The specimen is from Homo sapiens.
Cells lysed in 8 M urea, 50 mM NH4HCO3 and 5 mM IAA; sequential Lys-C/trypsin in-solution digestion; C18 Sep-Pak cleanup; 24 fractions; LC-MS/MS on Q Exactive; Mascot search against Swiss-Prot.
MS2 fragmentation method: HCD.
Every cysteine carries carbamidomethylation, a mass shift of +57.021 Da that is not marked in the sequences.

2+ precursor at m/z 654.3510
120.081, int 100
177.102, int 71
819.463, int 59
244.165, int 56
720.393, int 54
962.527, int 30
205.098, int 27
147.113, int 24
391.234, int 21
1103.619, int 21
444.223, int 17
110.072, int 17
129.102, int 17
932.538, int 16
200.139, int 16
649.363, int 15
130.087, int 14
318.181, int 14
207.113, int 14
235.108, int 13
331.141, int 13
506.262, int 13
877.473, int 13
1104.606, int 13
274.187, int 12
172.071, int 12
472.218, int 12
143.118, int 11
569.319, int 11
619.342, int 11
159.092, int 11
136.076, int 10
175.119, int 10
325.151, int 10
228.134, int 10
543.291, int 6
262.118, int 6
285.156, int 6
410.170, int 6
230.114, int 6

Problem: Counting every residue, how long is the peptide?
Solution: Its length is 12 residues.

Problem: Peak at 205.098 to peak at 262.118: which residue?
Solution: The interval measures 57.020 and matches glycine (G), residue mass 57.021.

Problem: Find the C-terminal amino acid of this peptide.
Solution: Lysine, i.e. K.

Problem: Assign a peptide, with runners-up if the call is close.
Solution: GFGNLVTLDFPK
ID confidence: secure, 99%

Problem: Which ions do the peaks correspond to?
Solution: 147.113 -> y1 | 244.165 -> y2 | 391.234 -> y3 | 506.262 -> y4 | 619.342 -> y5 | 720.393 -> y6 | 819.463 -> y7 | 932.538 -> y8 | 1103.619 -> y10 | 205.098 -> b2 | 262.118 -> b3 | 129.102 -> y1-H2O | 130.087 -> y1-NH3 | 472.218 -> b5-NH3 | 177.102 -> a2 | 172.071 -> internal-GN | 200.139 -> internal-NL-CO | 228.134 -> internal-NL | 285.156 -> internal-GNL | 120.081 -> immonium F

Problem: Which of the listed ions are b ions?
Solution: b2 and b3.